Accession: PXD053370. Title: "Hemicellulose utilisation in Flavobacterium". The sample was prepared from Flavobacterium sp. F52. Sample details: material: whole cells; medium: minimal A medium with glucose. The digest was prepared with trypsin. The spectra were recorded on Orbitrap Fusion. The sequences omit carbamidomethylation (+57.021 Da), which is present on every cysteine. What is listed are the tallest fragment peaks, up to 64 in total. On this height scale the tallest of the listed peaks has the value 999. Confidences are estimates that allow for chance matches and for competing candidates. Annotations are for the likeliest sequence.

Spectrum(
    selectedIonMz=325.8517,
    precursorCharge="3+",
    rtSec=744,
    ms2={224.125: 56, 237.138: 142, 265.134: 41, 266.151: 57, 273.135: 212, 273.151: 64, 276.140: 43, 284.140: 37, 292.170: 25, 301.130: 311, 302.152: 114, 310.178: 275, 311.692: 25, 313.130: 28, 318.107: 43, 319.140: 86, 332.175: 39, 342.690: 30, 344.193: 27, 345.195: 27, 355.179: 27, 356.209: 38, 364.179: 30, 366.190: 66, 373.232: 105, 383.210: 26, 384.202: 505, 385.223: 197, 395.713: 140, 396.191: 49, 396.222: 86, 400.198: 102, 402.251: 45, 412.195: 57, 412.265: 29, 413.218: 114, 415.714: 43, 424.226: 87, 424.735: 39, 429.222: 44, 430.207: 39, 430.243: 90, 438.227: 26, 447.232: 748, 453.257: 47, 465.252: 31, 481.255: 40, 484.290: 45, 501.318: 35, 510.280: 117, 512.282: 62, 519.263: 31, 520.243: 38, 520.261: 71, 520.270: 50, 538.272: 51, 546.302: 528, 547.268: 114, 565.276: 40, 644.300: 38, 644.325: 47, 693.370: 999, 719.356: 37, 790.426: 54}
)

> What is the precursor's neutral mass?
974.533 Da, i.e. (m/z − 1.00728) × 3.

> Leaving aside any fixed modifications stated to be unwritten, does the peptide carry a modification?
The answer is no.

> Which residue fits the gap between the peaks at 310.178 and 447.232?
It works out to 137.054, which fits histidine (H) (residue mass 137.059).

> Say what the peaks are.
224.125 y3^2+, 266.151 b3-NH3, 273.135 internal HY-CO, 301.130 internal HY, 302.152 internal GPF, 310.178 y2, 344.193 internal PFV, 384.202 internal FVH, 395.713 y6^2+, 400.198 internal VHY, 402.251 a4, 413.218 b4-NH3, 415.714 y7-NH3^2+, 424.226 y7^2+, 429.222 y3-H2O, 430.207 y3-NH3, 430.243 b4, 447.232 y3, 481.255 internal PFVH, 512.282 b5-NH3, 546.302 y4, 547.268 internal FVHY, 693.370 y5, 790.426 y6

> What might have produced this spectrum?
{"KGPFVHYK": "firm, 99%"}